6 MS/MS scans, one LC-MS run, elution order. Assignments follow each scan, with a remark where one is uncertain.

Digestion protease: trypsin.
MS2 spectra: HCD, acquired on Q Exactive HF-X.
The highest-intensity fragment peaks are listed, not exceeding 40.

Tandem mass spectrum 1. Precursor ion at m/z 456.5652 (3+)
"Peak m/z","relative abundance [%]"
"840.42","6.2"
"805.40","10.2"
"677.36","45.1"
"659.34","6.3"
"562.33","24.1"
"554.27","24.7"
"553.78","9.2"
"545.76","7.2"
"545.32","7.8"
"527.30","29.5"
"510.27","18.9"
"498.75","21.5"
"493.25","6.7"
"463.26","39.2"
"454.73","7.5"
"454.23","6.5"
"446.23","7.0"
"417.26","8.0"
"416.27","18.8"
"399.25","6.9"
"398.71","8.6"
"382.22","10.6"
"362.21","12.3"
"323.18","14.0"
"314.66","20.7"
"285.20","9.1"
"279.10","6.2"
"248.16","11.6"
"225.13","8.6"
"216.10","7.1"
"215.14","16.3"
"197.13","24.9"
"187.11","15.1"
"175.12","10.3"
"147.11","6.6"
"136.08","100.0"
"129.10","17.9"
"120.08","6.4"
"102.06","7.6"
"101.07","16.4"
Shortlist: no confident match

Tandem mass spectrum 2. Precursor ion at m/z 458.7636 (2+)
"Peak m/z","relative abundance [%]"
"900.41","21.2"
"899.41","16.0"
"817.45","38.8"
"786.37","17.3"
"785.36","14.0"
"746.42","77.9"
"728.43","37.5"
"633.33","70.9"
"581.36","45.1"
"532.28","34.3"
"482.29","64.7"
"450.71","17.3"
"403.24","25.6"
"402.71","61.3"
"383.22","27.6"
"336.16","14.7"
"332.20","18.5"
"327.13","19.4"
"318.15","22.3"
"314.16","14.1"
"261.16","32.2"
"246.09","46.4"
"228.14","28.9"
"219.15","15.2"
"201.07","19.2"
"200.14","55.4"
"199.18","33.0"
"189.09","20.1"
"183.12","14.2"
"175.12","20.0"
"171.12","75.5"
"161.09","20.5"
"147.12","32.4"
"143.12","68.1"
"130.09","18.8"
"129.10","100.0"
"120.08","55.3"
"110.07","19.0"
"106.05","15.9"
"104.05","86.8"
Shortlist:
1) VALTEAGAGK (good)
Molecular formula: C39H69N11O14
Backbone bonds with an ion: 7 of 9
Taxon: Carnobacterium divergens
Marked peaks:
147.12: y1
332.20: y4
403.24: y5
532.28: y6
633.33: y7
746.42: y8
817.45: y9
171.12: b2
129.10: y1-H2O
130.09: y1-NH3
143.12: a2

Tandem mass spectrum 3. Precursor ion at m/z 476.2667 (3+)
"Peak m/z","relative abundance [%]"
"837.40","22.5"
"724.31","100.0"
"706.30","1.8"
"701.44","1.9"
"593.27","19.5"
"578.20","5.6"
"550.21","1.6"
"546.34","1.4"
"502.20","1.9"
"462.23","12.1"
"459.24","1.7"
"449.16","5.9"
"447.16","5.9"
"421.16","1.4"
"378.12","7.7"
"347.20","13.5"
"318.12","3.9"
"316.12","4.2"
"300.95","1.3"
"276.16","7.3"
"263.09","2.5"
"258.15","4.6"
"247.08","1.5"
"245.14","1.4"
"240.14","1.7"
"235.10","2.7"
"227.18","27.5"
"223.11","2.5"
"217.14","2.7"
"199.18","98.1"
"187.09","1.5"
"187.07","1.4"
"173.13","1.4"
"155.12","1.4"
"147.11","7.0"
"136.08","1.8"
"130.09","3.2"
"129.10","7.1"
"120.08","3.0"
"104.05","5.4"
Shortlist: unidentified

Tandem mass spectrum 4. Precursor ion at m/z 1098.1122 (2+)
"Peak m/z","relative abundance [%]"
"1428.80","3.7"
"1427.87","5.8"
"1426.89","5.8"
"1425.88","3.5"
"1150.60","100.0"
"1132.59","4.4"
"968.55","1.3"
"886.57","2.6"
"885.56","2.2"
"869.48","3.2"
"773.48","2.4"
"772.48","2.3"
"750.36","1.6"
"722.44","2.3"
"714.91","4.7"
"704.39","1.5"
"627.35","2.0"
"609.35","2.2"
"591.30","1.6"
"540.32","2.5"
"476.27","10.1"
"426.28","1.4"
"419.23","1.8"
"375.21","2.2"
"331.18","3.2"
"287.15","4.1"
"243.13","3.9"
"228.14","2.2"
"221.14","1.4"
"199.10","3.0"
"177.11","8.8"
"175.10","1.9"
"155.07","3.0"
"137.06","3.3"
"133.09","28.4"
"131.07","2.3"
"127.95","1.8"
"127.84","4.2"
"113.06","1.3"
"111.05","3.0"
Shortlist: no reliable match

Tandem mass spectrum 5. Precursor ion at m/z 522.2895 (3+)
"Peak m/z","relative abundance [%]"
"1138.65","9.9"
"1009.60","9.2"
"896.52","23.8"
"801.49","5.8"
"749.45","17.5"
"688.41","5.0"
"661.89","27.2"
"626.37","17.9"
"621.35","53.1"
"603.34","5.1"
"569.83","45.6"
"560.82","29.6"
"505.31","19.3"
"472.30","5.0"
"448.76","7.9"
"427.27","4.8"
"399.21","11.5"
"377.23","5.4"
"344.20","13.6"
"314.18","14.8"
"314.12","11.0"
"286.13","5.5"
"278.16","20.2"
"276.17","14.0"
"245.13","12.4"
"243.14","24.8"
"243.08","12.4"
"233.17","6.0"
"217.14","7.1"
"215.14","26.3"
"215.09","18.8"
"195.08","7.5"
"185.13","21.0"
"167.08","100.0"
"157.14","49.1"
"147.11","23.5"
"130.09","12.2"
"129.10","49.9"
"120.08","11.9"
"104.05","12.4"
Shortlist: unidentified

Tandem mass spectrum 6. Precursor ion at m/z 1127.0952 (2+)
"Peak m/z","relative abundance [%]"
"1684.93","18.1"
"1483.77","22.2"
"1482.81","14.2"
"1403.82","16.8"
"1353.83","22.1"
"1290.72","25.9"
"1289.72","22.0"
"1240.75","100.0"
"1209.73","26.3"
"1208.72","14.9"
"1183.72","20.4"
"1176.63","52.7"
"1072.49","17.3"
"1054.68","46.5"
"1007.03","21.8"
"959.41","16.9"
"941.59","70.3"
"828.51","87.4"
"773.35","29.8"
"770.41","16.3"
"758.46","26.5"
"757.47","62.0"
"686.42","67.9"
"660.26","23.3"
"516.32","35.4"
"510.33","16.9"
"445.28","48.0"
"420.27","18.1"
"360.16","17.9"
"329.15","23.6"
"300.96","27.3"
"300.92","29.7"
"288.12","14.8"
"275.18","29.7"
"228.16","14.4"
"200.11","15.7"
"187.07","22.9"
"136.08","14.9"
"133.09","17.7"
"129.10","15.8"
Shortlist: no peptide assigned